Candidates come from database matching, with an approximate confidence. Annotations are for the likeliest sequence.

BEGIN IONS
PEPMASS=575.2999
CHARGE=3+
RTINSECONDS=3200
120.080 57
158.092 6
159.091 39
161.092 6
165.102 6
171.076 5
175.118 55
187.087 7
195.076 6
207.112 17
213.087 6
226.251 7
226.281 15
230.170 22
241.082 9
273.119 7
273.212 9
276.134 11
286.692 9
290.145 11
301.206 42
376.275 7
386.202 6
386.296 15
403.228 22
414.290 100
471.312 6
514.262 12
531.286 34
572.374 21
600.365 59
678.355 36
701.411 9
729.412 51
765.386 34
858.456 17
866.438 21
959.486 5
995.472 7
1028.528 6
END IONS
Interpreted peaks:
120.080 immonium F
158.092 y1-NH3
159.091 immonium W
175.118 y1
230.170 cleaved tag
273.119 y2-NH3
273.212 a1
276.134 int FQ
290.145 y2
301.206 b1
386.202 y3-NH3
386.296 a2
403.228 y3
414.290 b2
514.262 y4-NH3
531.286 y4
572.374 a3
600.365 b3
678.355 y5
701.411 a4
729.412 b4
765.386 y6
858.456 b5
866.438 y7
995.472 y8
1028.528 b7-H2O
Top candidate: (tmt)-ALWEETSFQLDR (99%)
Molecular formula: C75[13C]4H119N18[15N]O24 | Calculated mass: 1722.8780 Da | Error: -0.1 ppm | Matched intensity: 87% | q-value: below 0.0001 | Source protein: Phosphoribosylformylglycinamidine synthase (PFAS, O15067) | Location: 1009-1020 | Protein's organism: Homo sapiens | Residues whose order the peaks leave open: none

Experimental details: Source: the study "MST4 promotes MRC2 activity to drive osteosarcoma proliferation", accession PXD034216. Biological source: Homo sapiens. Recorded for this sample: strain: SaOS-2; material: osteosarcoma cells; tmt mix: MST4 overexpression and empty vector control, three replicates each. The protein sample was treated with trypsin for digestion. Spectra were recorded on Orbitrap Fusion using HCD fragmentation.